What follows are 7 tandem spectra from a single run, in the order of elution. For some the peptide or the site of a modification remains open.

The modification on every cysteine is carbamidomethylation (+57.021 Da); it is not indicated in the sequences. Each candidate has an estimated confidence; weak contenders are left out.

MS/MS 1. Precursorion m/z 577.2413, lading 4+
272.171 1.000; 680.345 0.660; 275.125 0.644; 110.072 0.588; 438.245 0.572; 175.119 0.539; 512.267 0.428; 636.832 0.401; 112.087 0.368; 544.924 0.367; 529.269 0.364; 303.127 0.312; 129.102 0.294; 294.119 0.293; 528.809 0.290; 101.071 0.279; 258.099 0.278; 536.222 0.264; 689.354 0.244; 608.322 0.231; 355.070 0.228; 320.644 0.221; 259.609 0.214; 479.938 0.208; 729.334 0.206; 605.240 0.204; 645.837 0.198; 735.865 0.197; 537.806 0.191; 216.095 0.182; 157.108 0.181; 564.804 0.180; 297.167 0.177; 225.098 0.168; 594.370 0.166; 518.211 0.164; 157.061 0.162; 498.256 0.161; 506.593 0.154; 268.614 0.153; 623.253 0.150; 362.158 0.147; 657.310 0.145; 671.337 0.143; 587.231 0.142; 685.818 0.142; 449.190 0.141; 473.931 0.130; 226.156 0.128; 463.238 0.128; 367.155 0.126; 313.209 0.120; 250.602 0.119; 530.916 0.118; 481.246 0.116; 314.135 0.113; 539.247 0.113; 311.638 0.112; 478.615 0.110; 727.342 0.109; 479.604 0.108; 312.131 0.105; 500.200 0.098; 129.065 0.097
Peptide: HHSSS[Phospho]SQSGSSIQRHSPS[Phospho]PR
Certainty: weak, 55%
Not ruled out: HHSSSSQSGSSIQRHS[Phospho]PS[Phospho]PR (very weak, 25%); HHSS[Phospho]SSQSGSSIQRHSPS[Phospho]PR (very weak, 5%); HHSSSS[Phospho]QSGSSIQRHSPS[Phospho]PR (very weak, 5%)
Same sequence; the site is what is uncertain.
Ions assigned for the leading candidate: 175.12 y1, 272.17 y2, 536.22 y4, 268.61 y4²⁺, 623.25 y5, 312.13 y5²⁺, 275.13 b2, 362.16 b3, 449.19 b4, 225.10 b4²⁺, 157.11 y1-H2O, 438.25 y4-H3PO4, 657.31 y11-H2O²⁺, 645.84 y12-H3PO4²⁺, 685.82 y12-H2O²⁺, 689.35 y13-H3PO4²⁺, 729.33 y13-H2O²⁺, 216.10 b4-H2O²⁺, 518.21 b5-H3PO4, 259.61 b5-H3PO4²⁺, 605.24 b6-H3PO4, 303.13 b6-H3PO4²⁺, 367.16 b7-H3PO4²⁺, 101.07 immonium Q, 110.07 immonium H, 112.09 immonium R-NH3

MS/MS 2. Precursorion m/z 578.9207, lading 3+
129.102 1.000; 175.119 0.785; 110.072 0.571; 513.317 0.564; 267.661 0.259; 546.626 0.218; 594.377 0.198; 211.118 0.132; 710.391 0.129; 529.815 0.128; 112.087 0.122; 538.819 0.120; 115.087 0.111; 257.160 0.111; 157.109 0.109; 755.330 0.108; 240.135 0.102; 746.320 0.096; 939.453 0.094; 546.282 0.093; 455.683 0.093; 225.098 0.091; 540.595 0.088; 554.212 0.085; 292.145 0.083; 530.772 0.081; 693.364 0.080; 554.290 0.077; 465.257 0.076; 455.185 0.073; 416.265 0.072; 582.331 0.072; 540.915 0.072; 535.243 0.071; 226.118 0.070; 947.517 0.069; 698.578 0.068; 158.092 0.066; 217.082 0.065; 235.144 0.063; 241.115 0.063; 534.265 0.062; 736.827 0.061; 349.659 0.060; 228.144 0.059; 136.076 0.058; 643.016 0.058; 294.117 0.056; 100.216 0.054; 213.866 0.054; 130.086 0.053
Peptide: KEESHSNDQS[Phospho]PQIR
Certainty: strong, 90%
Ions assigned: 175.12 y1, 416.27 y3, 513.32 y4, 257.16 y4²⁺, 349.66 b6²⁺, 157.11 y1-H2O, 158.09 y1-NH3, 582.33 y5-H3PO4, 710.39 y6-H3PO4, 939.45 y8-H3PO4, 240.14 b2-H2O, 241.12 b2-NH3, 455.19 b8-H2O²⁺, 455.68 b8-NH3²⁺, 110.07 immonium H, 112.09 immonium R-NH3

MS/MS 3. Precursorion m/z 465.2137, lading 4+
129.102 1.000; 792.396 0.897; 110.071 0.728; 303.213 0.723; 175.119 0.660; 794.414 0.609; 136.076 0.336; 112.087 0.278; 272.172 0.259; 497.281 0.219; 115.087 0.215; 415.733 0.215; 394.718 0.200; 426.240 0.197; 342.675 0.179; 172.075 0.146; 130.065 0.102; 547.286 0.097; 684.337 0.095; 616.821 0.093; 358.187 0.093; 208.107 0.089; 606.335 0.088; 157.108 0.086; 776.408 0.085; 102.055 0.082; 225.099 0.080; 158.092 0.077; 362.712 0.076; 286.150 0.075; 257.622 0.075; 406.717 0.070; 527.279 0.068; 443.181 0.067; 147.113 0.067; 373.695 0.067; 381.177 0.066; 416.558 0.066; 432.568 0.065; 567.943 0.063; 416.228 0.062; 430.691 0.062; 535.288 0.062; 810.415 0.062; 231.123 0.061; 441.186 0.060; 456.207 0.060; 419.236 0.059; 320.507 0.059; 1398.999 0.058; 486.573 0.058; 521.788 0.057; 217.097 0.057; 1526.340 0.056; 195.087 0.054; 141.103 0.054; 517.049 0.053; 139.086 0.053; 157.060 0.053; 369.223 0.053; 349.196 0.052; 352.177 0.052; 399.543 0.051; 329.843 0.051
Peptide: SS[Phospho]FSHYSGLKHEDKR
Certainty: weak, 50%
Not ruled out: S[Phospho]SFSHYSGLKHEDKR (very weak, 35%); SSFS[Phospho]HYSGLKHEDKR (very weak, 15%)
Same sequence; the site is what is uncertain.
Ions assigned for the leading candidate: 175.12 y1, 303.21 y2, 547.29 y4, 684.34 y5, 342.68 y5²⁺, 406.72 y6²⁺, 535.29 y9²⁺, 616.82 y10²⁺, 157.11 y1-H2O, 158.09 y1-NH3, 794.41 y6-H2O, 157.06 b2-H3PO4, 102.06 immonium E, 110.07 immonium H, 112.09 immonium R-NH3, 136.08 immonium Y

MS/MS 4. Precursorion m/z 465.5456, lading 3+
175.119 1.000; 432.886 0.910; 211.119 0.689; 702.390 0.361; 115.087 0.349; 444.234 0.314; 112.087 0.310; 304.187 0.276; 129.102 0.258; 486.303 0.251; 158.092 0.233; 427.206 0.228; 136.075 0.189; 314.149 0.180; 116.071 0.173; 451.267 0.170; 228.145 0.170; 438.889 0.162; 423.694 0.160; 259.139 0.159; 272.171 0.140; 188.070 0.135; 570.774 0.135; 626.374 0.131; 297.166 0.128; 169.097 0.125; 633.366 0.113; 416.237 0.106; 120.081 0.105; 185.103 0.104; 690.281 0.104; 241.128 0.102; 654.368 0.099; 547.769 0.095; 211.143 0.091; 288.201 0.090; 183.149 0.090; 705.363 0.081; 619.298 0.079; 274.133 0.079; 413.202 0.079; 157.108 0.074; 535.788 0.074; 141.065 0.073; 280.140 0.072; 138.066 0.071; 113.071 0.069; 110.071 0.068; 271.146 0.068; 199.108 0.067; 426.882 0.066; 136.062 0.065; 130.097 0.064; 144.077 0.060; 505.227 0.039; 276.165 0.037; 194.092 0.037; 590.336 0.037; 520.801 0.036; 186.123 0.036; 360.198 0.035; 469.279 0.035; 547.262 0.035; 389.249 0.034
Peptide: REGS[Phospho]YDRYLR
Certainty: very strong, 99%
Ions assigned: 175.12 y1, 288.20 y2, 451.27 y3, 304.19 y4²⁺, 157.11 y1-H2O, 158.09 y1-NH3, 590.34 y4-NH3, 705.36 y5-NH3, 570.77 y9-H3PO4²⁺, 690.28 b6-H3PO4, 423.69 b7-H3PO4²⁺, 505.23 b8-H3PO4²⁺, 432.89 p-H3PO4³⁺, 112.09 immonium R-NH3, 136.08 immonium Y

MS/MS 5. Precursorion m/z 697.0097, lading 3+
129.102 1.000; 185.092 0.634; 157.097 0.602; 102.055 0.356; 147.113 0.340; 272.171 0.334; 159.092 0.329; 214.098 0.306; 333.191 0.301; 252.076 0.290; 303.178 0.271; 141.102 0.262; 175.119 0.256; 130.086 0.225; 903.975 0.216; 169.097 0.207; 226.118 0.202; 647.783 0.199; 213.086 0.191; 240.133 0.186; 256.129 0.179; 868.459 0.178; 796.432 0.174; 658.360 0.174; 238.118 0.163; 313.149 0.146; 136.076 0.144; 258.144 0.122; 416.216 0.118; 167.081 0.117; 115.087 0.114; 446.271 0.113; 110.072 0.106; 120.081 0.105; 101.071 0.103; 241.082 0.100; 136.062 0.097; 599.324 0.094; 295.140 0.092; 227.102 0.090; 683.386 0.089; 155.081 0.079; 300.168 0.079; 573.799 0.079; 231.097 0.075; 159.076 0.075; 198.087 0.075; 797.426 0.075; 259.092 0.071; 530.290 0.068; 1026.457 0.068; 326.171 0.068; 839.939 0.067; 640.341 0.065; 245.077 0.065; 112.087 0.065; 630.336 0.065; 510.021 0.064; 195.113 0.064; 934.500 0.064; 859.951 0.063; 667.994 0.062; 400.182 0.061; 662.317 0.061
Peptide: SPAGSPELRKPSGS[Phospho]PDLWK
Certainty: moderate, 75%
Not ruled out: SPAGSPELRKPS[Phospho]GSPDLWK (very weak, 25%)
Same sequence; the site is what is uncertain.
Ions assigned for the leading candidate: 147.11 y1, 333.19 y2, 446.27 y3, 658.36 y5, 667.99 y18³⁺, 185.09 b2, 256.13 b3, 313.15 b4, 400.18 b5, 129.10 y1-H2O, 130.09 y1-NH3, 640.34 y5-H2O, 683.39 y12-H3PO4²⁺, 796.43 y14-H3PO4²⁺, 839.94 y15-H3PO4²⁺, 868.46 y16-H3PO4²⁺, 903.98 y17-H3PO4²⁺, 167.08 b2-H2O, 238.12 b3-H2O, 295.14 b4-H2O, 157.10 a2, 226.12 PAG internal, 326.17 PDL internal, 102.06 immonium E, 112.09 immonium R-NH3, 159.09 immonium W

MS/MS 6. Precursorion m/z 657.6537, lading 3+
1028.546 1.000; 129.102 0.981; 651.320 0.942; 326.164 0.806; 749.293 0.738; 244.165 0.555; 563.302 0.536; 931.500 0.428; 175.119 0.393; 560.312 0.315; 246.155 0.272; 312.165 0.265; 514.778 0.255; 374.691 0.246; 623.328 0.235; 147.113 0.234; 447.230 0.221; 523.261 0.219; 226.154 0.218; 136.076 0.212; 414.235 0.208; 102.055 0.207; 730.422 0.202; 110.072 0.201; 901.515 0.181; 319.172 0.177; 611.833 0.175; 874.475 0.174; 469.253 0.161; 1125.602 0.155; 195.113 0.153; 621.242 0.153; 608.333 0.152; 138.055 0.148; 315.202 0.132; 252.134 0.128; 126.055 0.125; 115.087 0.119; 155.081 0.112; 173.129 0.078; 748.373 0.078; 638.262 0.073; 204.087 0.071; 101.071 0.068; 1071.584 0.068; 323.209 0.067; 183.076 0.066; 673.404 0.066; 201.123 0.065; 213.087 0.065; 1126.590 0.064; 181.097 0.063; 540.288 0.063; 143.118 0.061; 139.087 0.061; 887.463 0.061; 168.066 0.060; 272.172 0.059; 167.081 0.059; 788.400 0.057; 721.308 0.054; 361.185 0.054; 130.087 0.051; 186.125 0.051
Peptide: [Acetyl]-AS[Phospho]PSRQPPPGGSGLLQGSR
Certainty: strong, 90%
Not ruled out: [Acetyl]-ASPS[Phospho]RQPPPGGSGLLQGSR (very weak, 10%)
Same sequence; the site is what is uncertain.
Ions assigned for the leading candidate: 175.12 y1, 319.17 y3, 447.23 y4, 560.31 y5, 673.40 y6, 730.42 y7, 874.48 y9, 931.50 y10, 1028.55 y11, 514.78 y11²⁺, 1125.60 y12, 563.30 y12²⁺, 611.83 y13²⁺, 621.24 b5, 749.29 b6, 183.08 b2-H3PO4, 523.26 b5-H3PO4, 651.32 b6-H3PO4, 326.16 b6-H3PO4²⁺, 748.37 b7-H3PO4, 374.69 b7-H3PO4²⁺, 721.31 a6, 155.08 PG internal, 195.11 PP internal, 252.13 PPG internal, 469.25 PSRQ internal, 101.07 immonium Q

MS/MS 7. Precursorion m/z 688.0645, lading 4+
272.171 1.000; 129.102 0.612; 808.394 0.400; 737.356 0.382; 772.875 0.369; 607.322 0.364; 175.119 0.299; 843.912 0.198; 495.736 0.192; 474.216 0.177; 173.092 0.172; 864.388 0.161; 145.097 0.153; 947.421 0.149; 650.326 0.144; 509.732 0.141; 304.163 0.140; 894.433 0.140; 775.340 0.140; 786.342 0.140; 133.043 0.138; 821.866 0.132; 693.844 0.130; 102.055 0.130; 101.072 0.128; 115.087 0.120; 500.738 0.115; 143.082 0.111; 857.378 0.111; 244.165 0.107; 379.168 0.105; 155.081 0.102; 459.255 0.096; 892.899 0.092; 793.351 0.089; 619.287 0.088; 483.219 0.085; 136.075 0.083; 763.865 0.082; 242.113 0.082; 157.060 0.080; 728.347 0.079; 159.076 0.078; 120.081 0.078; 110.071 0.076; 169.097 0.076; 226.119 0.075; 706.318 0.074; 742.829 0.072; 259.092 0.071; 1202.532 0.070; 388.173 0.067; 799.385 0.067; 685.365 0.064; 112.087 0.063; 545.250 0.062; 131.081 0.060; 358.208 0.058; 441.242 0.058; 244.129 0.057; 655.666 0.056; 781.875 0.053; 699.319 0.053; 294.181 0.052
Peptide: KASATCSSATAAASSGLEEWTSRS[Phospho]PR
Certainty: strong, 90%
Not ruled out: KASATCSSATAAASSGLEEWTS[Phospho]RSPR (very weak, 5%)
Same sequence; the site is what is uncertain.
Ions assigned for the leading candidate: 175.12 y1, 272.17 y2, 699.32 y11²⁺, 742.83 y12²⁺, 786.34 y13²⁺, 821.87 y14²⁺, 857.38 y15²⁺, 892.90 y16²⁺, 358.21 b4, 459.26 b5, 619.29 b6, 706.32 b7, 793.35 b8, 864.39 b9, 483.22 b10²⁺, 650.33 y11-H3PO4²⁺, 693.84 y12-H3PO4²⁺, 737.36 y13-H3PO4²⁺, 772.88 y14-H3PO4²⁺, 808.39 y15-H3PO4²⁺, 843.91 y16-H3PO4²⁺, 894.43 y17-H3PO4²⁺, 441.24 b5-H2O, 775.34 b8-H2O, 388.17 b8-H2O²⁺, 947.42 b10-H2O, 474.22 b10-H2O²⁺, 509.73 b11-H2O²⁺, 545.25 b12-H2O²⁺, 115.09 AA-CO internal, 131.08 AS-CO internal, 143.08 AA internal, 145.10 AT-CO internal, 155.08 AT-H2O internal, 159.08 AS internal, 173.09 AT internal, 226.12 ATA-H2O internal, 244.13 ATA internal, 259.09 EE internal, 102.06 immonium E, 112.09 immonium R-NH3, 133.04 immonium C(cam)

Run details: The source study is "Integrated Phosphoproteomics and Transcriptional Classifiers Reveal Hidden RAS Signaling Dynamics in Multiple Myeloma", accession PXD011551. Taxon: Homo sapiens. Recorded for this sample: health: multiple myeloma; strain: AMO-1; extract: phosphopeptide enrichment (Fe3+-IMAC). The protein sample was treated with trypsin for digestion. The mass spectrometer used was Q Exactive Plus, with HCD as the fragmentation method.